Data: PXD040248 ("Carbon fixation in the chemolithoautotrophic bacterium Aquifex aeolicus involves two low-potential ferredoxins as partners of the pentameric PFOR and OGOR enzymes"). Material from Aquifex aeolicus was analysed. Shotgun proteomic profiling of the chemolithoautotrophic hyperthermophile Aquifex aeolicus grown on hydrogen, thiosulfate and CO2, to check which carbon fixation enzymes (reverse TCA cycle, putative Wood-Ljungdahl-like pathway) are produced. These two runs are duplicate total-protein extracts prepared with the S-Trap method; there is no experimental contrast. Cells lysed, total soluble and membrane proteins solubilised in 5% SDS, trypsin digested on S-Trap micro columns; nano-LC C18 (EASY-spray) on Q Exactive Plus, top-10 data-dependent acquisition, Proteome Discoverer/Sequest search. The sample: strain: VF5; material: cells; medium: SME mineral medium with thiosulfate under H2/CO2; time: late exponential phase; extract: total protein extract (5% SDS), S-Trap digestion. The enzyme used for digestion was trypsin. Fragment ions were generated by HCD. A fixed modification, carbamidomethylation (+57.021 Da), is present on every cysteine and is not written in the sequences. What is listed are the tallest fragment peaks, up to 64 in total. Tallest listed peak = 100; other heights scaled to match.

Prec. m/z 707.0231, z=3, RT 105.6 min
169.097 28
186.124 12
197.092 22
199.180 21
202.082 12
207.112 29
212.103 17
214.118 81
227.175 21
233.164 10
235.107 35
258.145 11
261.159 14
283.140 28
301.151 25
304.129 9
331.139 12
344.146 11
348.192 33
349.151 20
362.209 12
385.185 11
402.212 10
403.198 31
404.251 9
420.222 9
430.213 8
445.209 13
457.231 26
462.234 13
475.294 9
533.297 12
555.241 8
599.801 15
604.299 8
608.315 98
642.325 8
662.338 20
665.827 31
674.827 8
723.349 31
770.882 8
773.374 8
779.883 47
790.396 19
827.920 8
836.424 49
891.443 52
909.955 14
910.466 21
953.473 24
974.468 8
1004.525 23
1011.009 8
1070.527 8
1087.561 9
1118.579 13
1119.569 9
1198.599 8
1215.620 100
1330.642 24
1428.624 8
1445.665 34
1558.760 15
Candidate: VNSFLLDDPNLTQEEKEK
Confidence: secure
Also possible: none found
Modifications: none
Elemental formula: C92H147N23O34
Precursor mass error: -0.3 ppm
Cleavages seen: 14 of 17
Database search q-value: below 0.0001
From protein: Gluconokinase (aq_288, O66641)
Residues: 285-302
Organism: Aquifex aeolicus
Precursor neutral mass: 2118.047 Da
Assignments:
m/z 404.25: y3 +KEK
m/z 533.30: y4 +E
m/z 662.34: y5 +E
m/z 790.40: y6 +Q
m/z 891.44: y7 +T
m/z 1004.53: y8 +L
m/z 1118.58: y9 +N
m/z 1215.62: y10 +P
m/z 608.32: y10²⁺
m/z 1330.64: y11 +D
m/z 665.83: y11²⁺
m/z 1445.67: y12 +D
m/z 723.35: y12²⁺
m/z 1558.76: y13 +L
m/z 779.88: y13²⁺
m/z 836.42: y14²⁺ +L
m/z 909.96: y15²⁺ +F
m/z 953.47: y16²⁺ +S
m/z 214.12: b2 +VN
m/z 301.15: b3 +S
m/z 258.15: y2-H2O
m/z 773.37: y6-NH3
m/z 1198.60: y10-NH3
m/z 599.80: y10-NH3²⁺
m/z 770.88: y13-H2O²⁺
m/z 827.92: y14-NH3²⁺
m/z 197.09: b2-NH3
m/z 283.14: b3-H2O
m/z 430.21: b4-H2O
m/z 186.12: a2
m/z 199.18: LL-CO internal
m/z 202.08: NS internal
m/z 207.11: SF-CO internal
m/z 212.10: PN internal
m/z 227.18: LL internal
m/z 233.16: FL-CO internal
m/z 235.11: SF internal
m/z 261.16: FL internal
m/z 331.14: NSF-H2O internal
m/z 344.15: LDD internal
m/z 348.19: SFL internal
m/z 349.15: NSF internal
m/z 457.23: LLDD internal
m/z 462.23: NSFL internal